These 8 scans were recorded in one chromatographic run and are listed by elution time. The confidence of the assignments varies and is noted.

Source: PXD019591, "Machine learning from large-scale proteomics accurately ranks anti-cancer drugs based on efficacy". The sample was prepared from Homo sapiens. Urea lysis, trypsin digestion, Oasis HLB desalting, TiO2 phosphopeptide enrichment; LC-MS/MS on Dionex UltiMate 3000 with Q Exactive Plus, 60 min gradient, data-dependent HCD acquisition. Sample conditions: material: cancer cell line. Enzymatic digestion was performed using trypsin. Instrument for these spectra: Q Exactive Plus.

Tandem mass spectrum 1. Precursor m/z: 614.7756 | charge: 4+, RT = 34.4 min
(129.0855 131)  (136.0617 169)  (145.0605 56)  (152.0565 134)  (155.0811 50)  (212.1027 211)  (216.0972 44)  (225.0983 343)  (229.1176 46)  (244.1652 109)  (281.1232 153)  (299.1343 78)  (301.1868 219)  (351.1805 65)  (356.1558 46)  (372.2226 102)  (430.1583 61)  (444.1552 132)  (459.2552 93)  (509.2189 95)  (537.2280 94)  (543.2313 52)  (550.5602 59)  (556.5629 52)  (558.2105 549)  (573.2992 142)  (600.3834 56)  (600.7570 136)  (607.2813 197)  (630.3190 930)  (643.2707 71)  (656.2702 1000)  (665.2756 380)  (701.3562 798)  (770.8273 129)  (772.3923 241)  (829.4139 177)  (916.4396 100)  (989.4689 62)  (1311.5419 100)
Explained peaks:
y(2) +PK 244.1652
y(3) +G 301.1868
y(4) +A 372.2226
y(5) +S 459.2552
y(6) +N 573.2992
y(7) +G 630.3190
y(8) +A 701.3562
y(8) 2+ 351.1805
y(9) +A 772.3923
y(10) +G 829.4139
y(11) +S 916.4396
b(2) +SH 225.0983
b(8) 2+ 444.1552
b(10) 2+ +LD 558.2105
b(12) 2+ +IT 665.2756
b(14) 2+ +PN 770.8273
b(15) 3+ +S 543.2313
b(10)-H3PO4 2+ 509.2189
b(12)-H2O 1311.5419
b(12)-H2O 2+ 656.2702
internal-SG 145.0605
internal-GP 155.0811
internal-PN 212.1027
internal-SGA 216.0972
internal-LD 229.1176
internal-PNS-H2O 281.1232
internal-PNS 299.1343
internal-PNSG 356.1558
Call: SHTS[Phospho]EGAHLDITPNSGAAGNSAGPK, tentative; or SHT[Phospho]SEGAHLDITPNSGAAGNSAGPK, speculative; or S[Phospho]HTSEGAHLDITPNSGAAGNSAGPK, speculative
Same sequence; the site is what is uncertain.

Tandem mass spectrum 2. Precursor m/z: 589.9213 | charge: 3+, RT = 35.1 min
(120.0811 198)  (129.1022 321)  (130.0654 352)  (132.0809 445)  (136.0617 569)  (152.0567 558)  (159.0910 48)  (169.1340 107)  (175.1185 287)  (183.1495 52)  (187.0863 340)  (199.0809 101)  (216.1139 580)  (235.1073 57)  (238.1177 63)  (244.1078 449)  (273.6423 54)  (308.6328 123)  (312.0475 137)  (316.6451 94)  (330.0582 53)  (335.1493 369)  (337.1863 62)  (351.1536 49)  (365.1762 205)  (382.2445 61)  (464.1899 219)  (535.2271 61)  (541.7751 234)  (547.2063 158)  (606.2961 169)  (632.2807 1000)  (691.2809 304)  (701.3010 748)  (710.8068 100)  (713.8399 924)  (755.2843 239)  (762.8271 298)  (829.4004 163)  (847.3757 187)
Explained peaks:
y(1) +R 175.1185
y(2) +C[Carbamidomethyl] 335.1493
y(3) +E 464.1899
y(4) +A 535.2271
y(5) +P 632.2807
y(5) 2+ 316.6451
y(13) 2+ 762.8271
b(2) +GW 244.1078
y(6)-H3PO4 701.3010
y(6)-H3PO4 2+ 351.1536
y(7)-H3PO4 829.4004
y(10)-H3PO4 2+ 541.7751
y(11)-H3PO4 2+ 606.2961
y(13)-H3PO4 2+ 713.8399
a(2) 216.1139
internal-GPVK 382.2445
W immonium 159.0910
Call: GWSQEGPVKS[Phospho]PAEC[Carbamidomethyl]R, firm

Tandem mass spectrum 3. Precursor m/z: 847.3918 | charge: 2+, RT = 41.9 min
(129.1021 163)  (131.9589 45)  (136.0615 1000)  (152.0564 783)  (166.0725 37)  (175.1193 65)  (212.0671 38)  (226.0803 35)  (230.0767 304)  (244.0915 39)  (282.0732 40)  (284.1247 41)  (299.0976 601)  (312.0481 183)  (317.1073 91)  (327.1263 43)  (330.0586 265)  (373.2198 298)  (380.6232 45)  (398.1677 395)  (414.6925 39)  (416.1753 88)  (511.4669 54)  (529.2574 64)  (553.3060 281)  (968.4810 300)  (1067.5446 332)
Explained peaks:
y(1) +R 175.1193
y(3) +PT 373.2198
b(2) +ND 230.0767
b(3) +S 317.1073
b(4) +V 416.1753
b(5) +I 529.2574
y(5)-H3PO4 553.3060
y(9)-H3PO4 968.4810
y(10)-H3PO4 1067.5446
b(2)-H2O 212.0671
b(3)-H2O 299.0976
b(4)-H2O 398.1677
internal-DQ 244.0915
Call: NDSVIVADQTPT[Phospho]PTR, good; or NDSVIVADQT[Phospho]PTPTR, speculative
Same sequence; the site is what is uncertain.

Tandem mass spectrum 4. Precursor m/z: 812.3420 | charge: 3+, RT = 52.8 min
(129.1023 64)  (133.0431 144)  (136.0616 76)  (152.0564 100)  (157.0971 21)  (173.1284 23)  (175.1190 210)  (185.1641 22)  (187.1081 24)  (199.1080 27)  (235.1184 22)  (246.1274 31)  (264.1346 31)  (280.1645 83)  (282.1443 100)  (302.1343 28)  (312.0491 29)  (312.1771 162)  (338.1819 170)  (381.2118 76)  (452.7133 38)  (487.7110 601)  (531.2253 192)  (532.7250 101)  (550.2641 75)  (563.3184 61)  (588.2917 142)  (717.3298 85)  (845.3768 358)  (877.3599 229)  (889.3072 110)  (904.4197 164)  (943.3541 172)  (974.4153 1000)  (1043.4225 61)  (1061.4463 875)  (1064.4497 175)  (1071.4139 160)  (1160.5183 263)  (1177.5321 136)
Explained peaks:
y(1) +R 175.1190
y(2) +H 312.1771
y(4) +FE 588.2917
y(5) +E 717.3298
y(6) +C[Carbamidomethyl] 877.3599
y(7) +P 974.4153
y(7) 2+ 487.7110
y(8) +S 1061.4463
y(8) 2+ 531.2253
y(9) +V 1160.5183
b(8) 889.3072
b(9)-H3PO4 904.4197
b(9)-H3PO4 2+ 452.7133
b(10)-H3PO4 1064.4497
b(10)-H3PO4 2+ 532.7250
b(11)-H3PO4 1177.5321
internal-VS 187.1081
internal-PH 235.1184
C(cam) immonium 133.0431
Call: SAS[Phospho]PHDVDLC[Carbamidomethyl]LVSPC[Carbamidomethyl]EFEHR, fair; or S[Phospho]ASPHDVDLC[Carbamidomethyl]LVSPC[Carbamidomethyl]EFEHR, speculative
Same sequence; the site is what is uncertain.

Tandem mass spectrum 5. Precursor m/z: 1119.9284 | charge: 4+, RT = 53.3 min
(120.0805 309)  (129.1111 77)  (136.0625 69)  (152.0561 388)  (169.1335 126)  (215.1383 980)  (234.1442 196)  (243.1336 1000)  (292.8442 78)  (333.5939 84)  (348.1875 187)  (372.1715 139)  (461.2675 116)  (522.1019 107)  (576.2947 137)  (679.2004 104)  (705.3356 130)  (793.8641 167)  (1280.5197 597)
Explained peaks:
y(2) +SK 234.1442
y(3) +N 348.1875
y(4) +L 461.2675
y(5) +D 576.2947
y(6) +E 705.3356
b(2) +IE 243.1336
b(3) +E 372.1715
y(11)-H3PO4 1280.5197
a(2) 215.1383
F immonium 120.0805
Call: IEEPVSMEMDNHMSDKDESC[Carbamidomethyl]YDNAEAAFS[Phospho]DDEEDLNSK, tentative

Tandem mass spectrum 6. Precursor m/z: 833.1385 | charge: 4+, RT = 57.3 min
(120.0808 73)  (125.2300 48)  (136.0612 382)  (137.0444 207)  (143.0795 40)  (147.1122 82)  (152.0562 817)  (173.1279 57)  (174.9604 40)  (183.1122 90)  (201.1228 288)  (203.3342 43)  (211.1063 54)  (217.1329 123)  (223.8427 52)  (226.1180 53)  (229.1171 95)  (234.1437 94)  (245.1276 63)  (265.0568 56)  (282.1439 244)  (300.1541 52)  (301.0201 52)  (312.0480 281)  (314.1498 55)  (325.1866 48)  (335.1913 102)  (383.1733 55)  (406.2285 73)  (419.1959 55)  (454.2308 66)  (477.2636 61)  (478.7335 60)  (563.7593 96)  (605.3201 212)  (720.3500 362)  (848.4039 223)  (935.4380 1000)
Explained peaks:
y(1) +K 147.1122
y(2) +S 234.1437
y(3) +T 335.1913
y(4) +A 406.2285
y(5) +A 477.2636
y(6) +Q 605.3201
y(7) +D 720.3500
y(8) +Q 848.4039
y(9) +S 935.4380
b(2) +EV 229.1171
b(3) +A 300.1541
b(2)-H2O 211.1063
b(3)-H2O 282.1439
b(5)-H2O 454.2308
a(2) 201.1228
internal-AA 143.0795
internal-PF-CO 217.1329
internal-PF 245.1276
internal-PS[Phospho] 265.0568
F immonium 120.0808
Call: EVAATEEDVTRLPS[Phospho]PTSPFSSLSQDQAATSK, speculative; or EVAATEEDVTRLPSPTS[Phospho]PFSSLSQDQAATSK, speculative; or EVAATEEDVTRLPSPTSPFS[Phospho]SLSQDQAATSK, speculative
Same sequence; the site is what is uncertain.

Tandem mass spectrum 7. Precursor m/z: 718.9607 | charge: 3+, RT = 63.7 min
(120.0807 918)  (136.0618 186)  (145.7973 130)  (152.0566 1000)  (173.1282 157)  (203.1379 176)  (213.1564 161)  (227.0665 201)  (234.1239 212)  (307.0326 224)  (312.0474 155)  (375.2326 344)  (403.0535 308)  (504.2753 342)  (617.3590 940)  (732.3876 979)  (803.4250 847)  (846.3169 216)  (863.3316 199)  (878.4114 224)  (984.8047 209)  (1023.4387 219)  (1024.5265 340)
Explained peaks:
y(3) +SLR 375.2326
y(4) +E 504.2753
y(5) +L 617.3590
y(6) +D 732.3876
y(7) +A 803.4250
b(8)-H3PO4 863.3316
a(2) 234.1239
F immonium 120.0807
Call: NFSC[Carbamidomethyl]GS[Phospho]VEFDEADLESLR, tentative; or NFS[Phospho]C[Carbamidomethyl]GSVEFDEADLESLR, tentative
Same sequence; the site is what is uncertain.

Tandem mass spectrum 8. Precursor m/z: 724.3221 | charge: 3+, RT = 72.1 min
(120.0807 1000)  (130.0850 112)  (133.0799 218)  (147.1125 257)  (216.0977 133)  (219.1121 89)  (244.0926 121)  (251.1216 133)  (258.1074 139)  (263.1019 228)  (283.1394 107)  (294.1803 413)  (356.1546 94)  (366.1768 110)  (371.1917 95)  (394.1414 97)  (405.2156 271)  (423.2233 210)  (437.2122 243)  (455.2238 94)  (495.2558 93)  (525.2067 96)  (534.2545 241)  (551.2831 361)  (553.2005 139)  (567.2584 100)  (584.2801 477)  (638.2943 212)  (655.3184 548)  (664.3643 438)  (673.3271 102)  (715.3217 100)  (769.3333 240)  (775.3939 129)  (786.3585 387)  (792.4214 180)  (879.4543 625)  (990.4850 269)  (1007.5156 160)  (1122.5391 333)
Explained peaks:
y(1) +K 147.1125
y(2) +F 294.1803
y(3) +E 423.2233
y(4) +Q 551.2831
y(5) +I 664.3643
y(6) +Q 792.4214
y(7) +S 879.4543
y(8) +Q 1007.5156
y(9) +D 1122.5391
b(5) 553.2005
y(1)-NH3 130.0850
y(3)-H2O 405.2156
y(4)-NH3 534.2545
y(6)-NH3 775.3939
y(8)-NH3 990.4850
y(8)-H2O 2+ 495.2558
b(4)-H3PO4 356.1546
b(5)-H3PO4 455.2238
b(7)-H3PO4 673.3271
a(5) 525.2067
internal-QS 216.0977
internal-FA 219.1121
internal-DQ 244.0926
internal-QE 258.1074
internal-FD 263.1019
internal-IQE 371.1917
internal-MFD 394.1414
F immonium 120.0807
Call: ATS[Phospho]NVFAMFDQSQIQEFK, tentative; or AT[Phospho]SNVFAMFDQSQIQEFK, tentative
Same sequence; the site is what is uncertain.